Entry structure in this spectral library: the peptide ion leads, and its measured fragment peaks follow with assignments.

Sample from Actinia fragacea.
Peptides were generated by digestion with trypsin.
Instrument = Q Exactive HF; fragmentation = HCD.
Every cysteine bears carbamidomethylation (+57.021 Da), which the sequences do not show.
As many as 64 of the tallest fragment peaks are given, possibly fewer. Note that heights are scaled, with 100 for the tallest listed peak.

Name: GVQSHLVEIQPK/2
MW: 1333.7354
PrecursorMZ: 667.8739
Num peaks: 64
101.0709 17 Imm-Q
110.0711 12 Imm-H
129.1017 31 a2
130.0859 8 y1-NH3
136.0751 19
147.1122 19 y1
157.0965 14 b2
167.0808 6
185.0913 24
199.1070 6
201.1224 26
203.1014 6
217.0810 7
226.1539 12 y2-H2O
229.1173 14
244.1643 72 y2
251.1010 7
258.1071 7
281.1481 30
285.1555 6 b3
298.1383 6
310.1741 7
323.1332 6
330.1434 20
348.1534 21
354.2107 6 y3-H2O
355.1950 8 y3-NH3
368.1794 6
369.1740 7
392.1540 11
397.2057 7
409.1820 8
427.1800 7
437.1756 10
447.2208 9
465.2320 100
481.2489 9 a5
482.2829 8 y8++
491.2231 10
509.2457 9 b5
511.2500 11
520.2709 6
536.2418 11
594.3323 7 a6
614.3502 8 y5
622.3269 17 b6
648.3262 7
681.3525 19
713.4164 14 y6
721.3941 15 b7
759.3618 8
776.3854 10
782.3998 45
826.4996 15 y7
835.4207 6
850.4379 26 b8
881.4666 10
889.4680 8
893.3937 9
963.5264 19 b9
964.4354 12
1050.5853 11 y9
1091.5786 18 b10
1105.5419 8
Est. probability: 0.99

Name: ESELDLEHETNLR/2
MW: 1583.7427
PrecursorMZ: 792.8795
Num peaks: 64
102.0555 4 a1
110.0718 76 Imm-H
120.0813 4
129.1026 8
136.0759 12
156.0772 4
166.0978 5
175.1193 6 y1
193.1086 4
194.0927 5
195.0881 17
199.0716 5 b2-H2O
211.1193 9
221.1036 9
221.1283 6
226.0827 5
239.1142 100
244.0933 10
249.1239 10
267.1086 6
278.1130 7
283.1436 5
311.1385 5
323.1350 7
324.1459 22
328.1136 5 b3-H2O
342.1561 16
346.1241 6 b3
350.1629 9
368.1737 6
385.2438 5
386.1825 22
407.1566 8
425.1827 7
482.1995 4 internal-HETN
503.2392 5
503.2923 4 y4
516.2203 5
521.2511 11
526.2282 4
531.2349 5
549.2466 14
554.2233 7
611.2569 6
627.2517 4
632.3343 5 y5
635.2928 5
645.2750 13
646.2700 6
655.2704 7
663.2879 32
728.8466 4
729.3014 5
730.2885 6
746.3256 17
748.3092 6
757.2935 6
764.3351 32
769.3942 15 y6
774.3193 37
783.8720 9 parent-H2O++
898.4363 12 y7
1011.5236 6 y8
1126.5461 10 y9
Est. probability: 0.99

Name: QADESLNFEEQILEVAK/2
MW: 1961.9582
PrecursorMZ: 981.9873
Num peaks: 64
101.0715 32 a1
102.0555 19 Imm-E
120.0811 26 Imm-F
129.1026 100 y1-H2O
130.0867 17 y1-NH3
136.0758 30
147.1130 44 y1
155.0818 25
172.1082 37 a2
183.0767 24 b2-NH3
186.0876 15
200.1030 38 b2
201.1234 18 y2-NH3
209.0924 23
217.0820 15 internal-ES
218.1501 64 y2
229.1186 14 internal-EV
243.1339 15 internal-LE
245.0768 43 internal-DE
257.1245 22
263.1396 20
284.1239 14
297.1197 36 b3-H2O
298.1035 47 b3-NH3
314.0984 27 internal-DES-H2O
315.1299 23 b3
317.2188 45 y3
332.1069 23 internal-DES
337.1872 49
350.1342 28
365.1823 16
386.1677 17
421.1706 33
426.1618 25 b4-H2O
427.1442 26 b4-NH3
444.1718 16 b4
446.2607 52 y4
478.1572 20
496.1671 35
513.1935 17 b5-H2O
514.1778 26 b5-NH3
532.2869 20
559.3438 52 y5
609.2521 17
629.3252 31
672.4277 18 y6
680.3166 42
730.3728 14
793.3920 14
800.4849 22 y7
888.3773 23 b8-NH3
929.5380 28 y8
972.9835 25 parent-H2O++
973.4814 35 parent-NH3++
1038.5586 23
1058.5717 56 y9
1068.5288 15
1197.5659 19
1205.6445 53 y10
1319.6832 68 y11
1396.7352 20
1432.7655 23 y12
1519.7872 23 y13
1581.7693 87
Est. probability: 0.99

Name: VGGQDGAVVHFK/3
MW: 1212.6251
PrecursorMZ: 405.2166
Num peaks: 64
101.0715 29 Imm-Q
102.0554 15
110.0717 29 Imm-H
115.0506 23
120.0811 28 Imm-F
129.0661 13
129.1025 67 a2
130.0865 19 y1-NH3
131.0817 18
132.0770 10
136.0759 29
141.0659 13
143.1181 19
147.1130 33 y1
157.0974 20 b2
157.1339 17
158.0927 10
159.0767 11
159.0914 13
171.1127 12
173.1287 10
175.1192 100
186.0874 13
187.1443 12
197.1287 45
201.1238 10
203.1214 11
215.1393 42
225.1235 18
237.1347 18
243.1090 16 internal-GGQ
244.0934 16 internal-DGA
262.1394 11
274.6478 9
284.0881 11
285.1349 20
289.1328 11
294.1814 37 y2
306.1598 16
308.1543 23
336.2035 12 internal-VVH
341.1090 11
384.2032 10 internal-VHF
386.7070 9
388.2013 13
407.2235 22
408.2266 27
418.2179 9
426.7462 11
431.2401 54 y3
440.7430 21
491.7587 10 y9-H2O++
492.2537 14 y9-NH3++
509.2751 9
530.3077 41 y4
548.2876 13
564.3006 18
565.2987 43
566.2976 81
625.3191 22
629.3771 29 y5
696.3533 20
757.4351 30 y7
872.4609 31 y8
Est. probability: 0.99

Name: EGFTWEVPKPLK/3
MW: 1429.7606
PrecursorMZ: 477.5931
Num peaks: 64
102.0549 7 a1
110.0712 4
120.0805 100 Imm-F
129.0654 5
129.1018 13 y1-H2O
130.0647 7
130.0858 8 y1-NH3
132.0803 6
136.0751 9
141.0653 5
141.1017 4
147.1122 15 y1
159.0911 19 Imm-W
169.0600 10 b2-H2O
169.0967 3
170.0588 3
176.1056 3
177.1015 15 internal-GF-CO
183.1121 4
183.1483 3 internal-PL-CO
186.1228 5
187.0706 5 b2
187.0857 4
199.1798 3
201.1227 8 internal-EV-CO
204.1334 3
205.0960 4 internal-GF
211.1430 4 internal-PL
215.1381 3
216.1011 3
221.1276 9 internal-FT-CO
223.1067 7
226.1539 15 internal-PK
229.1174 3 internal-EV
244.1648 4
249.1223 6 internal-FT
260.1383 16 internal-TW-CO
270.1224 3 internal-TW-H2O
288.1329 25 internal-TW
291.7010 6 y5++
294.1799 3
299.1009 3
316.1277 18 b3-H2O
339.2377 4 y3-H2O
357.2477 33 y3
367.2320 4
396.7505 3 y7-H2O++
399.1642 5
417.1740 13 b4-H2O
436.2894 4 internal-PKPL
485.3421 3 y4
490.2806 8 y8-NH3++
498.7947 8 y8++
549.3182 5 y9++
557.2486 3
564.3848 3
582.3944 39 y5
585.2425 4
614.3462 3
681.4621 16 y6
714.2842 3
792.4911 4 y7-H2O
810.5035 18 y7
996.5802 3 y8
Est. probability: 0.99